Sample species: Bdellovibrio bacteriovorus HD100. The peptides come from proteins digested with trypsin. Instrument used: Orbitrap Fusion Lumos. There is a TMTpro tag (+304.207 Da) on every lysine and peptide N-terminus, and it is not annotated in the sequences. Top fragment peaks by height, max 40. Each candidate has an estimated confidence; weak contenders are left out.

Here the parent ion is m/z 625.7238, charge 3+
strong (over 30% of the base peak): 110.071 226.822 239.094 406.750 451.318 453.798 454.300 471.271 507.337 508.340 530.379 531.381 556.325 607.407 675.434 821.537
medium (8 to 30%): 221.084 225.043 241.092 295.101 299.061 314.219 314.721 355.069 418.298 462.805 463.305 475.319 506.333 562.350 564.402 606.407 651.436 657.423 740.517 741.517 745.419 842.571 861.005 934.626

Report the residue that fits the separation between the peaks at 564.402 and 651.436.
The gap equals 87.034 and corresponds to serine (S), which has a residue mass of 87.032.

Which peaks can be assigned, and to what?
mz,ion
471.27,b6²⁺
675.43,b4
406.75,b5²⁺
451.32,y1
110.07,imm H
556.33,b8²⁺
821.54,y5
651.44,y3
562.35,b3
564.40,y2
934.63,y6
657.42,b4-H2O
475.32,b2

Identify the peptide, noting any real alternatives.
GLSLHEIGLSLK, high

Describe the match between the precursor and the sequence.
+0.5 ppm, based on a calculated m/z of 625.7235.